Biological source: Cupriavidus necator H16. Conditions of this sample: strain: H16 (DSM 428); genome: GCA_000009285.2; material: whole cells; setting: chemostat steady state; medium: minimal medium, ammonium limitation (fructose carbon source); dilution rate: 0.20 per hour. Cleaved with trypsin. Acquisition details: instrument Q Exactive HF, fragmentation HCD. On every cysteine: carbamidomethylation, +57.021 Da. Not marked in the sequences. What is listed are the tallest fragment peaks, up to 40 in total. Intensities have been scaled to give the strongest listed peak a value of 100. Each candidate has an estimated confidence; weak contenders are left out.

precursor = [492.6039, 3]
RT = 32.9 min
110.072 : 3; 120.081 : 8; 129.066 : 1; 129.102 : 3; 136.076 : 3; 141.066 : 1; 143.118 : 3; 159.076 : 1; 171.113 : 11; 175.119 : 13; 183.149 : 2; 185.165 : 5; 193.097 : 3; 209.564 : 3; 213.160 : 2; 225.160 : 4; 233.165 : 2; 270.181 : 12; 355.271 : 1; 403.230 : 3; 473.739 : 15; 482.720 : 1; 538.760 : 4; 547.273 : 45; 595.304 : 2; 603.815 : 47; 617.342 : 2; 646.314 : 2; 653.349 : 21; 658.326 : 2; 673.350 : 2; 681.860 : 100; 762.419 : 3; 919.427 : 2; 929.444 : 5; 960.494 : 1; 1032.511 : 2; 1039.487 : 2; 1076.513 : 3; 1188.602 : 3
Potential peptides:
  IGVIFGSRNEVER - 0.99
Mods: none
Molecular formula: C64H106N20O20
Calculated mass: 1474.7892 Da
Mass error: +0.4 ppm
Share of listed intensity explained: 87%
Bond coverage: 8 of 12
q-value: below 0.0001
Order not shown by the fragments: G6-R8, N9-E10, V11-E12
Fragment matches: imm(F) = 120.08, a2 = 143.12, b2 = 171.11, y1 = 175.12, int VI-CO = 185.17, int VI = 213.16, b3 = 270.18, y3 = 403.23, y8(2+) = 473.74, y9-NH3(2+) = 538.76, y9(2+) = 547.27, y10-NH3(2+) = 595.30, y10(2+) = 603.82, y5 = 646.31, y11(2+) = 653.35, y12-NH3(2+) = 673.35, y12(2+) = 681.86, y8-NH3 = 929.44, y9-NH3 = 1076.51, y10-H2O = 1188.60